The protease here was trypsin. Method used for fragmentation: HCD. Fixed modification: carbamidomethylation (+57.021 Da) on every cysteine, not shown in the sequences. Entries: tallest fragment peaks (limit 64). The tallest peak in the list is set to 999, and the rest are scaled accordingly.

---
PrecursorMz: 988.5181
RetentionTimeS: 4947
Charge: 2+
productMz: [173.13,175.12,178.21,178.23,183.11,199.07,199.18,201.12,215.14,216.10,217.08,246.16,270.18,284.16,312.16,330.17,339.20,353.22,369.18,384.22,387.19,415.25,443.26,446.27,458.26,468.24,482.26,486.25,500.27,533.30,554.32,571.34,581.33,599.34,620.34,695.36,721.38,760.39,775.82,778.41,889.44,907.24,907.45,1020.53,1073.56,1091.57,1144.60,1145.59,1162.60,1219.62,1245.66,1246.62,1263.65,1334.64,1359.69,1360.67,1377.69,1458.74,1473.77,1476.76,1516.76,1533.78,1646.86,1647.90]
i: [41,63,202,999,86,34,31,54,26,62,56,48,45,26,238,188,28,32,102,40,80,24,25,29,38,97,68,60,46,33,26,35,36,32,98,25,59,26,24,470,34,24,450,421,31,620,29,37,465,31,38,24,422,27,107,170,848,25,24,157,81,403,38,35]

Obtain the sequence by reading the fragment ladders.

Precursor record: m/z 988.5181 | charge 2+ | neutral mass 1975.022 Da.

The y ions, taken from the C-terminus, build up from water plus a proton (19.018):
y1 175.12: +156.10 = R
y2 246.16: +71.04 = A
y(n) 533.30: +287.14 = a gap, perhaps M + R, or T + W
y(n) 620.34: +87.04 = S
y(n) 721.38: +101.04 = T
y(n) 778.41: +57.03 = G
y(n) 907.45: +129.04 = E
y(n) 1020.53: +113.08 = L/I
y(n) 1091.57: +71.04 = A
y(n) 1162.60: +71.03 = A
y(n) 1263.65: +101.05 = T
y(n) 1377.69: +114.04 = N
y(n) 1476.76: +99.07 = V
y(n) 1533.78: +57.02 = G
y(n) 1646.86: +113.08 = L/I
Last y ion to whole peptide (MH+): 329.17 = a stretch that the mass alone does not identify

b series (read from the N-terminus; start 1.007, a proton):
b2 201.12: +200.11 = a gap, perhaps L/I + S, or T + V
b3 330.17: +129.05 = E
b5 500.27: +170.10 = a gap, perhaps A + V, or G + L/I
b6 599.34: +99.07 = V

What the steps support is [gap 200.11]ELGVNTAALEGTS[gap 287.14]AR; they leave the rest open. Any L could be I.

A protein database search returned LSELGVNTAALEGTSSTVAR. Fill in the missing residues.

LS weighs 200.116, for the gap of 200.11.
STV weighs 287.148, for the gap of 287.14.
Peptide mass: 1975.022 Da (calculated).

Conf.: 99%
Fragment ions: {"173.13": "a2", "175.12": "y1", "183.11": "b2-H2O", "199.07": "int SE-H2O", "201.12": "b2", "216.10": "int NT", "217.08": "int SE", "246.16": "y2", "270.18": "int LGV", "312.16": "b3-H2O", "330.17": "b3", "387.19": "int SELG", "482.26": "b5-H2O", "500.27": "b5", "533.30": "y5", "571.34": "a6", "581.33": "b6-H2O", "599.34": "b6", "620.34": "y6", "721.38": "y7", "760.39": "y8-H2O", "778.41": "y8", "889.44": "y9-H2O", "907.45": "y9", "1020.53": "y10", "1073.56": "y11-H2O", "1091.57": "y11", "1144.60": "y12-H2O", "1145.59": "y12-NH3", "1162.60": "y12", "1246.62": "y13-NH3", "1263.65": "y13", "1359.69": "y14-H2O", "1360.67": "y14-NH3", "1377.69": "y14", "1458.74": "y15-H2O", "1476.76": "y15", "1516.76": "y16-NH3", "1533.78": "y16", "1646.86": "y17"}